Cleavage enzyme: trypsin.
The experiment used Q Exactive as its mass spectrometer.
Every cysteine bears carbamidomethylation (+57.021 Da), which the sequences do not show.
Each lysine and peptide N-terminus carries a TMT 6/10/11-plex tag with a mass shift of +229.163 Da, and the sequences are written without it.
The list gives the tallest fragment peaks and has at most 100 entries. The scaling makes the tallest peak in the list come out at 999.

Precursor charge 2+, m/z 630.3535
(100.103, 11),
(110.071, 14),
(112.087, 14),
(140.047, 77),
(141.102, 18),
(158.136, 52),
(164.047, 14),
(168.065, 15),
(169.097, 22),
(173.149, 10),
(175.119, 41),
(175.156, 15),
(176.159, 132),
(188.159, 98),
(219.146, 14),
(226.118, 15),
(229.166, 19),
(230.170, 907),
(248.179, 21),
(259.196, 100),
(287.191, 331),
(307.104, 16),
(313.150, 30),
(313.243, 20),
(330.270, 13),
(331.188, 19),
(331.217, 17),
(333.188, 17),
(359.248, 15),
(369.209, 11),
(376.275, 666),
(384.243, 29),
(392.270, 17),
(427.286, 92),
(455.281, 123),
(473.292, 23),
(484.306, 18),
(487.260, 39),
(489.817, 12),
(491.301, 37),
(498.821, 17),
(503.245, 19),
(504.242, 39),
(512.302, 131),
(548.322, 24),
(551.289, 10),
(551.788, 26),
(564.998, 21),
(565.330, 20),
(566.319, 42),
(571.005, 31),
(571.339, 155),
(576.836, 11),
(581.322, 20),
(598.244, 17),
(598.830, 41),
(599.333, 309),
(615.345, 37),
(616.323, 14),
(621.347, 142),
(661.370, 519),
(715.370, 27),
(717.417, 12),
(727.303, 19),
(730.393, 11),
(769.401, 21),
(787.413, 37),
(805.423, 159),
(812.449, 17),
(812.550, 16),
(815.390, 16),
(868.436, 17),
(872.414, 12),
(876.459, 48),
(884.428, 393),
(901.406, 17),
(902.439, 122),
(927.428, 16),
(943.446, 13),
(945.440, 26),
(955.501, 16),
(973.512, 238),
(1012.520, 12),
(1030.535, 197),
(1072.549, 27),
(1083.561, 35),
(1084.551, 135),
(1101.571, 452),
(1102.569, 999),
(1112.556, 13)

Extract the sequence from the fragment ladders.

With m/z 630.3535 and charge 2+, the precursor has a neutral mass of 1258.692 Da.

Start at 19.018 (water plus a proton) and follow the y series from the C-terminus:
y1 376.275: +357.257 = K(+229.16)
y2 491.301: +115.026 = D
y3 548.322: +57.021 = G
y4 661.370: +113.048 = P(+15.99)
y6 805.423: +144.053 = a gap consistent with G + S
y7 876.459: +71.036 = A
y8 973.512: +97.053 = P
Subtracting the last y ion from MH+: 286.19 = G with the terminal +229.16

Series: b; read from: N-terminus; start: a proton (1.007):
b1 287.191: +286.184 = G with the terminal +229.16
b2 384.243: +97.052 = P
b3 455.281: +71.038 = A
b4 512.302: +57.021 = G
b5 599.333: +87.031 = S
b? 769.401: +170.068 = residues not identified by this step
b? 884.428: +115.027 = D
Final b -> MH+ less water: 357.26 = K(+229.16)

Peptide: GPAGSP[Oxidation]GDK | calculated mass: 1258.692 Da.

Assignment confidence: 90%
Assignments:
- int(PA-CO), 141.102
- int(PA), 169.097
- int(PAG), 226.118
- tag ion, 230.170
- a1, 259.196
- b1, 287.191
- int(PAGS), 313.150
- y4^2+, 331.188
- y1-NH3, 359.248
- y1, 376.275
- b2, 384.243
- a3, 427.286
- b3, 455.281
- y2-H2O, 473.292
- a4, 484.306
- y8^2+, 487.260
- y2, 491.301
- b4, 512.302
- y3, 548.322
- a5, 571.339
- b5-H2O, 581.322
- b5, 599.333
- precursor-H2O^2+, 621.347
- y4, 661.370
- y5-H2O, 730.393
- b7, 769.401
- y6-H2O, 787.413
- y6, 805.423
- y7, 876.459
- b8, 884.428
- y8-H2O, 955.501
- y8, 973.512